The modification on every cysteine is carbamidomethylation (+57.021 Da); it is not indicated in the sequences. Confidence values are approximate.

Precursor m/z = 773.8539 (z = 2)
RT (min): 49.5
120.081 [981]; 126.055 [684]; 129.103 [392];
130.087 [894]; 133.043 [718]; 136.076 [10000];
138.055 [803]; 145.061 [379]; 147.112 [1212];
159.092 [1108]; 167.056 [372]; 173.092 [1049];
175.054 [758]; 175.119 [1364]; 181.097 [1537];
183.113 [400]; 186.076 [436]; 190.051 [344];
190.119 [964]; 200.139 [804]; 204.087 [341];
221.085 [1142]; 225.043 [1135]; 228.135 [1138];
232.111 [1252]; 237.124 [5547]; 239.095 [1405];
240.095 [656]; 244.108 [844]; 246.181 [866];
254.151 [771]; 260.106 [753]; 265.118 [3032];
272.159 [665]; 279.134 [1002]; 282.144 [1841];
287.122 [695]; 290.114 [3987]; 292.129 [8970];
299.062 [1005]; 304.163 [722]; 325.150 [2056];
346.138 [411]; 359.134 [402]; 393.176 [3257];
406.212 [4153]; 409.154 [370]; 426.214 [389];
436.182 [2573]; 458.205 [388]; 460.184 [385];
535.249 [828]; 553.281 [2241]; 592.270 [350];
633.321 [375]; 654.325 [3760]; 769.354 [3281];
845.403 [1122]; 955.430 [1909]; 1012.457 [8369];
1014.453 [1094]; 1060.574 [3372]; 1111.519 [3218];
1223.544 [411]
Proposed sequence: [+43.0058]-TYQVGWDTFCVK
ID confidence: high, 90%
Modifications: carbamylation on the N-terminus; Formula: C70H99N17O21S; Theoretical neutral mass: 1545.6922 Da; Precursor error: +0.7 ppm; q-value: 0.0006; Species: Mus musculus; Residues the ladder does not order: Y2-Q3
Fragment matches:
  120.081 Imm-F
  129.103 y(1)-18
  130.087 y(1)-17
  133.043 Imm-C(cam)
  136.076 Imm-Y
  145.061 b(1)
  147.112 y(1)
  159.092 Imm-W
  200.139 int(QV-28)
  228.135 int(QV)
  232.111 int(CV-28)
  244.108 int(GW)
  246.181 y(2)
  260.106 int(CV)
  290.114 b(2)-18
  292.129 int(YQ)
  359.134 int(GWD)
  406.212 y(3)
  409.154 int(TFC)
  436.182 b(3)
  458.205 int(VGWD)
  460.184 int(GWDT)
  535.249 b(4)
  553.281 y(4)
  592.270 b(5)
  654.325 y(5)
  769.354 y(6)
  955.430 y(7)
  1012.457 y(8)
  1111.519 y(9)

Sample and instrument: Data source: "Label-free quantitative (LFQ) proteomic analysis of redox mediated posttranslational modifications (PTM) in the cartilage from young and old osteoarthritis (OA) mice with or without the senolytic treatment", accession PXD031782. Material from Mus musculus was analysed. Conditions of this sample: strain: C57BL/6; material: knee joint cartilage; health: osteoarthritis (anterior cruciate ligament transection). Digestion was done with trypsin. The experiment used Q Exactive HF as its mass spectrometer.